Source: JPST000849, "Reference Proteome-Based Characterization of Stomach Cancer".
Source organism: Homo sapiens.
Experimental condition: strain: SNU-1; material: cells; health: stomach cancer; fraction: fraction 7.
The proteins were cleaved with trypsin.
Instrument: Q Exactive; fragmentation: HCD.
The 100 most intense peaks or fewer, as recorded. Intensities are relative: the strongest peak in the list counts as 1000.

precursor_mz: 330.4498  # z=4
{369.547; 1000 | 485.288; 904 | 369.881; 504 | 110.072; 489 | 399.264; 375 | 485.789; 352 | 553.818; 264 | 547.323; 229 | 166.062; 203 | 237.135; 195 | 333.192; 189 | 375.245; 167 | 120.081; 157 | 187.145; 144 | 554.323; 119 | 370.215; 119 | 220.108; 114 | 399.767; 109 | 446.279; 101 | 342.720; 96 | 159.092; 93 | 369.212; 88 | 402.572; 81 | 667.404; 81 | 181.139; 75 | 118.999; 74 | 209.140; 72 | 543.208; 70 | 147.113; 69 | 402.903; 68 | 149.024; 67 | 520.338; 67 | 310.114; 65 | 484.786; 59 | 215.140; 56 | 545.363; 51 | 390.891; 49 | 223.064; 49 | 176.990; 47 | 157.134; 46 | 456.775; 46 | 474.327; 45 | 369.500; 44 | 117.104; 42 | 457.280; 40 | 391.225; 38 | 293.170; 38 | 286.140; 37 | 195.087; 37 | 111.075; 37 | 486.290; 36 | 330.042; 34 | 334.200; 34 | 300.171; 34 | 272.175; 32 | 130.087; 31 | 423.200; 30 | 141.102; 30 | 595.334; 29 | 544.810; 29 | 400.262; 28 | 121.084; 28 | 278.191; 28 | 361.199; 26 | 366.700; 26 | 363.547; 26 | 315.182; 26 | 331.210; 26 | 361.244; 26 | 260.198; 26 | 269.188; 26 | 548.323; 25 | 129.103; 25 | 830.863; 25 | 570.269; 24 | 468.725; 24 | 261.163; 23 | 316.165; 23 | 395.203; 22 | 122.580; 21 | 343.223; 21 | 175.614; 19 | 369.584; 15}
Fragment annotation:
181.139  y1
278.191  y2
375.245  y3
269.188  y4(2+)
342.720  y5(2+)
399.264  y6(2+)
456.775  y7(2+)
485.288  y8(2+)
553.818  y9(2+)
369.547  y9(3+)
402.572  y10(3+)
175.614  b3(2+)
261.163  y2-17
520.338  y4-17
667.404  y5-17
544.810  y9-18(2+)
195.087  internal-HG
209.140  internal-VH-28
237.135  internal-VH
286.140  internal-GDI
310.114  internal-HGD
423.200  internal-HGDI
110.072  Imm-H
120.081  Imm-F
111.075  Imm-H M+1
121.084  Imm-F M+1
343.223  y5(2+) M+1
369.881  y9(3+) M+1
370.215  y9(3+) M+2
399.767  y6(2+) M+1
402.903  y10(3+) M+1
457.280  y7(2+) M+1
485.789  y8(2+) M+1
486.290  y8(2+) M+2
554.323  y9(2+) M+1
Proposed peptides:
1. LVHGDIFR(+6)PPR(+6), 99%
Calculated monoisotopic mass: 1317.7708 Da; Error: -0.6 ppm; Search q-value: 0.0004; Source protein: Transmembrane 9 superfamily member 2 (TM9SF2, Q99805); Protein positions: 350-360; Taxon: Homo sapiens; Neutral mass: 1317.770 Da